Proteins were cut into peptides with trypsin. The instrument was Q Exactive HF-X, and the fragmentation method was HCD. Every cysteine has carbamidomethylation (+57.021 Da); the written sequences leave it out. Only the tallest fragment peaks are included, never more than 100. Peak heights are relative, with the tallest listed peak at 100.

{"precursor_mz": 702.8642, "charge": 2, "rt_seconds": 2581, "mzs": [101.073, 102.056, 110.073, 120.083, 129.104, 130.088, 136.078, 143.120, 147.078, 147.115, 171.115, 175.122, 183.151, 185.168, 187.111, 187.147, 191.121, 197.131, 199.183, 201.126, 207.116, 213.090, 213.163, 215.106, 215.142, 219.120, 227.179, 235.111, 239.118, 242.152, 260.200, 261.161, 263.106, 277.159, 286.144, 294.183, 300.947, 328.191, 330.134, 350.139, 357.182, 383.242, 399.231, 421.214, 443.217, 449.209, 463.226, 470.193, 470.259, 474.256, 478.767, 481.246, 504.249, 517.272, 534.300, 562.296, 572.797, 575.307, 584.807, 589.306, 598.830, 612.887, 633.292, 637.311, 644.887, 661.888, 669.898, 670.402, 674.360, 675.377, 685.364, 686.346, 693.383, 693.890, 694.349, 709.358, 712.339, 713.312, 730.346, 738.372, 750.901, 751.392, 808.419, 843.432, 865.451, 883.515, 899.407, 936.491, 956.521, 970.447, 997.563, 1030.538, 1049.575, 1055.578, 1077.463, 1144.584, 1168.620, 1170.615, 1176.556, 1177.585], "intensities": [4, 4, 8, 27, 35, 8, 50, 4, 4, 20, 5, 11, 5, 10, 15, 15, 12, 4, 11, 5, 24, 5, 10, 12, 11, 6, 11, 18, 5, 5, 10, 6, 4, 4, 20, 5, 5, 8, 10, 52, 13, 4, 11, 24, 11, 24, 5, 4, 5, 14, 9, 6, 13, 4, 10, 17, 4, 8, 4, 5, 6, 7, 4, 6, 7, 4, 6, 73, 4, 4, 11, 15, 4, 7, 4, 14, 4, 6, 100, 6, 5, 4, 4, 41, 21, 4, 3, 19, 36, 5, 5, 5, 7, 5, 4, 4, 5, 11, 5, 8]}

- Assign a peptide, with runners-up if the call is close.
  YADVIIPEGGENK
How sure: confident

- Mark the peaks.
  y7 730.346; b3 350.139; immonium Y 136.078; y8 843.432; y9 956.521; y1-H2O 129.104; a4 421.214; a2 207.116; b4 449.209; y1 147.115; b2 235.111; b5 562.296; y5 504.249; y11 1170.615; internal ADVI 399.231; a5 534.300; y9^2 478.767; internal DVI 328.191; y1-NH3 130.088; y2 261.161; y10 1055.578; y7-H2O 712.339; internal PEGGE 470.193; prec-NH3^2 694.349; immonium E 102.056; y6 633.292; b6 675.377
Further peaks fit a co-eluting peptide: DVAALAGVSTSTASR [z=2] - y1 175.122; b2 215.106; b3 286.144; b4 357.182; y7 709.358; y9 865.451; y10 936.491; y11 1049.575